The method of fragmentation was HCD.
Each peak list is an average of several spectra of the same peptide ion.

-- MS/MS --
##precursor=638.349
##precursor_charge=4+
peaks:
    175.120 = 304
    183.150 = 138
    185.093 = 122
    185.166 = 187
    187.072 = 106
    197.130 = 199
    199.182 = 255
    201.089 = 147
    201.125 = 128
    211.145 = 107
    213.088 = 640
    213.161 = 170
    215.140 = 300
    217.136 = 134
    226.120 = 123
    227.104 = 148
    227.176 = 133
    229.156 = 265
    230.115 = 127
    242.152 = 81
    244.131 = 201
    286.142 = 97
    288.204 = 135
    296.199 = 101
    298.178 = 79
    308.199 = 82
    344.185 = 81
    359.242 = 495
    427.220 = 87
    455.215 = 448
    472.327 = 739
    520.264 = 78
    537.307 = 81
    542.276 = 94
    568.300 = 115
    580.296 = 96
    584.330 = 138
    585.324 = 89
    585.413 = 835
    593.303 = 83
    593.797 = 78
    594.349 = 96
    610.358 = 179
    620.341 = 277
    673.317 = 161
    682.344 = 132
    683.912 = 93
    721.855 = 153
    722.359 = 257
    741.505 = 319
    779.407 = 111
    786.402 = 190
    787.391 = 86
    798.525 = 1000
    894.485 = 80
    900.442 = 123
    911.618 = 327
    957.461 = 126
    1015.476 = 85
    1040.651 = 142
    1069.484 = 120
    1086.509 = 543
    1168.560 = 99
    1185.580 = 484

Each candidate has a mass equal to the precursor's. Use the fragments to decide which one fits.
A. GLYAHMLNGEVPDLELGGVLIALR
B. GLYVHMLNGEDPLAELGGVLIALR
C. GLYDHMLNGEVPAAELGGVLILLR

A

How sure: 99%
Annotated peaks: 175.12 (y1), 288.20 (y2), 359.24 (y3), 472.33 (y4), 585.41 (y5), 741.51 (y7), 798.53 (y8), 1040.65 (y10), 542.28 (b5), 673.32 (b6), 786.40 (b7), 900.44 (b8), 957.46 (b9), 1086.51 (b10), 1185.58 (b11), 1069.48 (b10-17), 1168.56 (b11-17), 185.09 (internal PD-28), 185.17 (internal VL-28), 187.07 (internal GE), 197.13 (internal VP), 199.18 (internal LI-28), 213.09 (internal PD), 213.16 (internal VL), 227.18 (internal LI), 286.14 (internal GEV), 455.22 (internal PDLE), 568.30 (internal PDLEL)